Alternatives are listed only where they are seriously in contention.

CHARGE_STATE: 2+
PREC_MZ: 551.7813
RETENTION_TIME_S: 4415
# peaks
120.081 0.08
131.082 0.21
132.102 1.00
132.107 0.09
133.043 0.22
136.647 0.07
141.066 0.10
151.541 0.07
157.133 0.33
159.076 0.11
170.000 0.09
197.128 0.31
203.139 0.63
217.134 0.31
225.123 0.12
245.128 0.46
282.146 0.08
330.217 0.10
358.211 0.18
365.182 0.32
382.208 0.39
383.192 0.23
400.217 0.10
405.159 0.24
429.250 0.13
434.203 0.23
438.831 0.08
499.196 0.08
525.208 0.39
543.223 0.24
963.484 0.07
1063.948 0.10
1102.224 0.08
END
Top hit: [Gln->pyro-Glu]-QIGTC[Carbamidomethyl]PFIAI
Confidence: almost certain
Monoisotopic mass: 1101.5529 Da
Error: -4.4 ppm
Bond coverage: 6 of 9
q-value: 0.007
Precursor neutral mass: 1101.548 Da
Stretches of unproven order: Q1-I2, P6-I8
Peaks accounted for:
120.081	Imm-F
131.082	internal GT-CO
132.102	y1
133.043	Imm-C(cam)
141.066	internal GT-H2O
159.076	internal GT
197.128	a2
203.139	y2
217.134	internal PF-CO
225.123	b2
245.128	internal PF
282.146	b3
358.211	internal PFI
365.182	b4-H2O
383.192	b4
405.159	internal C[Carbamidomethyl]PF
429.250	internal PFIA
525.208	b5-H2O
543.223	b5

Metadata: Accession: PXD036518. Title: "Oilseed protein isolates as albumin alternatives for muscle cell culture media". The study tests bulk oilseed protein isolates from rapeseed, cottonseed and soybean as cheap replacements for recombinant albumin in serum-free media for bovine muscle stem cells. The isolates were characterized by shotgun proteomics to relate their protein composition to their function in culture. Conditions of this sample: organism: Brassica napus; material: rapeseed protein isolate; extract: alkaline extraction, acid precipitation, soluble at pH 7.2, ultrafiltration 3 kDa. Digestion was done with trypsin. MS instrument: Orbitrap Exploris 480 | fragmentation: HCD.